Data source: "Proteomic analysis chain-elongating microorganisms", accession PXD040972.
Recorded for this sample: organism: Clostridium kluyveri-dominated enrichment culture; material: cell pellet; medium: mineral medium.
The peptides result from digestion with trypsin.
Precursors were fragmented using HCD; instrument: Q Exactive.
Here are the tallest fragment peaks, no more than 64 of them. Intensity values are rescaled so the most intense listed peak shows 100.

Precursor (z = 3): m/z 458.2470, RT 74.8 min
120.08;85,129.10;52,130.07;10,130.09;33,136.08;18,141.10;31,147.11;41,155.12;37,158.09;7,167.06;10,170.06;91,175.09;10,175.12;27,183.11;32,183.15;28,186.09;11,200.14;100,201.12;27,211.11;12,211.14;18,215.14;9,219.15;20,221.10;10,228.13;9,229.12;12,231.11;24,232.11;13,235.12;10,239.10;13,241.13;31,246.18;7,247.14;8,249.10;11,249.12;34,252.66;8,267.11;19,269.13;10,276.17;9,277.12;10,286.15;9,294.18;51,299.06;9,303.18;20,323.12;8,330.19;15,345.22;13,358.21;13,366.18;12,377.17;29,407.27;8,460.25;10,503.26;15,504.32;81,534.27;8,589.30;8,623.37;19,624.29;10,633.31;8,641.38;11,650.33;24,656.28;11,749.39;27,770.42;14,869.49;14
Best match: NIEFVEHPIFK 0.99
Mass error: +0.4 ppm | Backbone bonds with an ion: 8 of 10 | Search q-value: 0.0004 | Residues whose order the peaks leave open: N1-I2, E3-F4
Interpreted peaks: 120.08 -> F immonium, 129.10 -> y1-H2O, 130.09 -> y1-NH3, 147.11 -> y1, 200.14 -> a2, 211.11 -> b2-NH3, 228.13 -> b2, 252.66 -> y4²⁺, 276.17 -> y2-H2O, 294.18 -> y2, 358.21 -> internal PIF, 366.18 -> internal VEH, 407.27 -> y3, 504.32 -> y4, 641.38 -> y5, 770.42 -> y6, 869.49 -> y7